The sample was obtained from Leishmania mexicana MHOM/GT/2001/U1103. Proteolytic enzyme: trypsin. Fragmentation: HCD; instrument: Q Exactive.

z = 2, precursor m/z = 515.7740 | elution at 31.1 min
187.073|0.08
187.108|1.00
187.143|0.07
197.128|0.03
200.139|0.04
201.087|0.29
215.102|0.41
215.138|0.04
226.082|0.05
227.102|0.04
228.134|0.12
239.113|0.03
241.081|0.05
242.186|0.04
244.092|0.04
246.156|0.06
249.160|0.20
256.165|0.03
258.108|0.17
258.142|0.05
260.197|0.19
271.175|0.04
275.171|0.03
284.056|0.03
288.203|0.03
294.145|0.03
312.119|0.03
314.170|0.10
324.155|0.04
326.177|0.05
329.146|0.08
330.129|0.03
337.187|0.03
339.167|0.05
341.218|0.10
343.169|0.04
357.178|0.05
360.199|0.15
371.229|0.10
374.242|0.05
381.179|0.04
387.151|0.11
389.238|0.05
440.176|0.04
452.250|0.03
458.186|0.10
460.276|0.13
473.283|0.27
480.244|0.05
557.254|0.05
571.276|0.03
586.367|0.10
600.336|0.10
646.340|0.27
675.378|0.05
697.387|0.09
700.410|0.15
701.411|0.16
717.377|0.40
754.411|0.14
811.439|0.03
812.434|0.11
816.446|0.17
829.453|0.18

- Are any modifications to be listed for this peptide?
  No, none.

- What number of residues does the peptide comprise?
  10 amino acid residues.

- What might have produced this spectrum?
  DVVAGEAELK
Certainty: confident

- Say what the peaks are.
  260.197 y2; 389.238 y3; 460.276 y4; 646.340 y6; 717.377 y7; 816.446 y8; 215.102 b2; 314.170 b3; 571.276 b6; 242.186 y2-H2O; 371.229 y3-H2O; 187.108 a2; 187.073 int GE; 201.087 int EA; 228.134 int VAG; 258.108 int AGE; 312.119 int EAE-H2O; 329.146 int AGEA; 330.129 int EAE; 357.178 int VAGE; 387.151 int GEAE

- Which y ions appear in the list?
  y2, y3, y4, y6, y7 and y8.